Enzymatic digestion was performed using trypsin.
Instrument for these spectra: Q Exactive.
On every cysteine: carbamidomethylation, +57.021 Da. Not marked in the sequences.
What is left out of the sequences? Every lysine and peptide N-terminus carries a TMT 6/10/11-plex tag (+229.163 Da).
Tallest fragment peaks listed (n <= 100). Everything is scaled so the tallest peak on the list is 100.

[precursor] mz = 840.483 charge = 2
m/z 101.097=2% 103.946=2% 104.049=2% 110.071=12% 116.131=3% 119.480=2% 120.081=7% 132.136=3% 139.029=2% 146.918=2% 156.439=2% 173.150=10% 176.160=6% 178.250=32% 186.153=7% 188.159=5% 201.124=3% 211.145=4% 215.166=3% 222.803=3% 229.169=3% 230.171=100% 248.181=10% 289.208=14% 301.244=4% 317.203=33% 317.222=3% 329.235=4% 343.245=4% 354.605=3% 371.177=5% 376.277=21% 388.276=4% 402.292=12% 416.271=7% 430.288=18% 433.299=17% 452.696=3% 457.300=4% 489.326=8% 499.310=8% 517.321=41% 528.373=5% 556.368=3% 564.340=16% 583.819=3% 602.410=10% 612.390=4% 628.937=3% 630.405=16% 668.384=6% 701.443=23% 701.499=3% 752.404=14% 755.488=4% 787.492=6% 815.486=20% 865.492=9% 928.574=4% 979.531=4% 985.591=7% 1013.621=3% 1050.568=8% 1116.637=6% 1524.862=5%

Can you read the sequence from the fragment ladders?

For the precursor at m/z 840.483 in charge state 2+, the neutral mass is 1678.951 Da.

We read the y series from the C-terminus, starting from water plus a proton (19.018):
y1 376.277: +357.259 = K(+229.16)
y2 433.299: +57.022 = G
y3 564.340: +131.041 = M
y5 752.404: +188.064 = maybe G + M, or S + T; order not shown
y6 865.492: +113.088 = L/I
y7 979.531: +114.039 = N
y8 1050.568: +71.037 = A
From the last y ion up to MH+: 629.39 = a stretch that the mass alone does not identify

The b ions, taken from the N-terminus, build up from a proton (1.007):
b1 317.203: +316.196 = S with the terminal +229.16
b2 430.288: +113.085 = L/I
b3 517.321: +87.033 = S
b4 630.405: +113.084 = L/I
b5 701.443: +71.038 = A
b6 815.486: +114.043 = N
b7 928.574: +113.088 = L/I
b8 985.591: +57.017 = G
b9 1116.637: +131.046 = M
Gap between the last b ion and the whole peptide (MH+, less water): 545.31 = a stretch that the mass alone does not identify

matched_peptide = SLSLANLGMMGK; calculated_mass = 1678.952 Da. The steps do not tell L from I, so the letters chosen there are not shown by the ladders.

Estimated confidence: almost certain
Peak identities: 376.277 y1; 433.299 y2; 564.340 y3; 752.404 y5; 865.492 y6; 979.531 y7; 1050.568 y8; 317.203 b1; 430.288 b2; 517.321 b3; 630.405 b4; 701.443 b5; 815.486 b6; 928.574 b7; 985.591 b8; 1116.637 b9; 416.271 y2-NH3; 499.310 b3-H2O; 612.390 b4-H2O; 289.208 a1; 402.292 a2; 489.326 a3; 602.410 a4; 787.492 a6; 201.124 internal LS; 230.171 cleaved tag